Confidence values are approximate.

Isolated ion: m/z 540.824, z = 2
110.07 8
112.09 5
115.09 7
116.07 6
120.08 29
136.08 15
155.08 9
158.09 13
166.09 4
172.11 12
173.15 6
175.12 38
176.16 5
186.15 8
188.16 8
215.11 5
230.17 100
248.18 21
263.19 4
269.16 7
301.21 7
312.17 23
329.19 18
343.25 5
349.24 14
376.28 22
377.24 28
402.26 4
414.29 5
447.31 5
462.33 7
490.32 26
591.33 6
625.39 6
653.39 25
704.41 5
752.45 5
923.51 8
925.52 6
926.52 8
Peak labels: 175.12 = y1+, 329.19 = y3+, 591.33 = y5+, 704.41 = y6+, 377.24 = b1+, 490.32 = b2+, 653.39 = b3+, 752.45 = b4+, 158.09 = y1-NH3+, 215.11 = y2-NH3+, 312.17 = y3-NH3+, 349.24 = a1+, 462.33 = a2+, 625.39 = a3+, 155.08 = internal PG, 112.09 = immonium R-NH3, 120.08 = immonium F, 136.08 = immonium Y, 230.17 = tag ion
Call: (tmt)-FIYVPGR
ID confidence: 0.98
Modified residues: a TMT 6/10/11-plex tag on the N-terminus
Intensity explained: 69%
Cleavages seen: 5 of 6
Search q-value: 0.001
Precursor neutral mass: 1079.633 Da

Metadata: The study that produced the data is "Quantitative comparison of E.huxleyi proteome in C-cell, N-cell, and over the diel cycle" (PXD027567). The origin of the sample is Emiliania huxleyi. Digestion of the proteins employed trypsin. Which instrument and fragmentation? Q Exactive HF and HCD.